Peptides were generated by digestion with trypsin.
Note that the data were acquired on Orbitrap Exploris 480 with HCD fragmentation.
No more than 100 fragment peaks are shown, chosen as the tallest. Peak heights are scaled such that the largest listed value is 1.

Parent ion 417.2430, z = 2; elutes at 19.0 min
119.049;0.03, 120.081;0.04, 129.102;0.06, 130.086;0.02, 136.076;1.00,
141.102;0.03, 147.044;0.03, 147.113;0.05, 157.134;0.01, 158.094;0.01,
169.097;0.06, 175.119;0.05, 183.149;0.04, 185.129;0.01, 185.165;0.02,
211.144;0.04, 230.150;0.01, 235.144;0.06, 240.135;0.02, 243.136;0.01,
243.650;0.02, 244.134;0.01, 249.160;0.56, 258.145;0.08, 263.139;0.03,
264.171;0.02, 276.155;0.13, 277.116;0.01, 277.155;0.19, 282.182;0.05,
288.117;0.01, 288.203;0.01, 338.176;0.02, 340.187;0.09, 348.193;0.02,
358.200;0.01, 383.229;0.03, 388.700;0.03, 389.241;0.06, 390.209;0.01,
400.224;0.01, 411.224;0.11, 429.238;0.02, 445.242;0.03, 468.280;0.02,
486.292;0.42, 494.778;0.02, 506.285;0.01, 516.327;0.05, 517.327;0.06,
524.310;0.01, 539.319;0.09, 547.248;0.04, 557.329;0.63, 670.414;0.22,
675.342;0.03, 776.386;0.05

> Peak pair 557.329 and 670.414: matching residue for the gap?
The peaks are 113.085 apart, matching leucine or isoleucine (L/I) with residue mass 113.084.

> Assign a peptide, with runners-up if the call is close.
{"YLAPLEK": "99%"}

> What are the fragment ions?
129.102 = y1-H2O, 130.086 = y1-NH3, 136.076 = Y immonium, 141.102 = internal-AP-CO, 147.113 = y1, 157.134 = internal-LA-CO, 169.097 = internal-AP, 183.149 = internal-PL-CO, 185.129 = internal-LA, 211.144 = internal-PL, 243.136 = internal-LE, 243.650 = y4(2+), 249.160 = a2, 258.145 = y2-H2O, 276.155 = y2, 277.155 = b2, 282.182 = internal-LAP, 340.187 = internal-PLE, 348.193 = b3, 389.241 = y3, 411.224 = internal-APLE, 445.242 = b4, 468.280 = y4-H2O, 486.292 = y4, 539.319 = y5-H2O, 557.329 = y5, 670.414 = y6

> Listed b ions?
b2, b3 and b4.

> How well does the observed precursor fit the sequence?
The error is +2.4 ppm, given a calculated m/z of 417.2420.

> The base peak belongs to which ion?
The identity of the m/z 136.076 peak is Y immonium: the immonium ion of tyrosine.

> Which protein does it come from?
Sel1 domain protein repeat-containing protein (Amuc_2163, B2UPU2), residues 168 to 174.